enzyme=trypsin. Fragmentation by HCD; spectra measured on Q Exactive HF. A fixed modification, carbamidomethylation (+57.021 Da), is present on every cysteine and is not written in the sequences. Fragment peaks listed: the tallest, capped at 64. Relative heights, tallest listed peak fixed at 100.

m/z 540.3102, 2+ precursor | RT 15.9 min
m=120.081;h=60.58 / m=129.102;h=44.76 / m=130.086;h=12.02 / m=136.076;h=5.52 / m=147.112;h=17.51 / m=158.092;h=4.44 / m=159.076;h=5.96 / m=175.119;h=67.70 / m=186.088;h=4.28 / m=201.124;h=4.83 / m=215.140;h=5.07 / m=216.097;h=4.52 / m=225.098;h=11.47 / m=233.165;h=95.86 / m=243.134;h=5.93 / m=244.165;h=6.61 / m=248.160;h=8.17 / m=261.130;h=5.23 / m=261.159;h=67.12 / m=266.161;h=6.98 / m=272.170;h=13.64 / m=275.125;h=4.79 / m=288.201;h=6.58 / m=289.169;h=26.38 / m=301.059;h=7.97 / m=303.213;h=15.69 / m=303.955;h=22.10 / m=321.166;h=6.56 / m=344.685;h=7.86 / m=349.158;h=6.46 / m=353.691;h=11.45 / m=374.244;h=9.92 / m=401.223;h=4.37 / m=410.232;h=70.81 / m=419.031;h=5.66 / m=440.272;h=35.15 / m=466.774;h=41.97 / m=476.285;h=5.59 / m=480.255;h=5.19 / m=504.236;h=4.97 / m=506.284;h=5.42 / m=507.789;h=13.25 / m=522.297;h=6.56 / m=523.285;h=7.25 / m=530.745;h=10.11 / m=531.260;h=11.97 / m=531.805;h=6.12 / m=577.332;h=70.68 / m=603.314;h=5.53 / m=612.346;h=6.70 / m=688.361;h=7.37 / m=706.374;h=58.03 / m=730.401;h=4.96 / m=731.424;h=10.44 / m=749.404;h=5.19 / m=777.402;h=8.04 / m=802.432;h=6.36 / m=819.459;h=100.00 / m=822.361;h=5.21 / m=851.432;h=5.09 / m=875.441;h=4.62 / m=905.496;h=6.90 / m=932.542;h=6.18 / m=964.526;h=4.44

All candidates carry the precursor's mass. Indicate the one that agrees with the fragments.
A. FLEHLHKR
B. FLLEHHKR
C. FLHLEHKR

Choice B, FLLEHHKR. Compare the matched b and y ions: 10 for A, 15 for B and 10 for C.

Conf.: 99%
Fragment matches:
120.081: immonium F
158.092: y1-NH3
175.119: y1
215.140: internal-LE-CO
233.165: a2
243.134: internal-LE
261.159: b2
266.161: internal-HK
275.125: internal-HH
289.169: y4++
303.213: y2
344.685: y5-H2O++
353.691: y5++
374.244: b3
401.223: y6-H2O++
410.232: y6++
440.272: y3
466.774: y7++
577.332: y4
688.361: y5-H2O
706.374: y5
749.404: a6
777.402: b6
802.432: y6-NH3
819.459: y6
905.496: b7
932.542: y7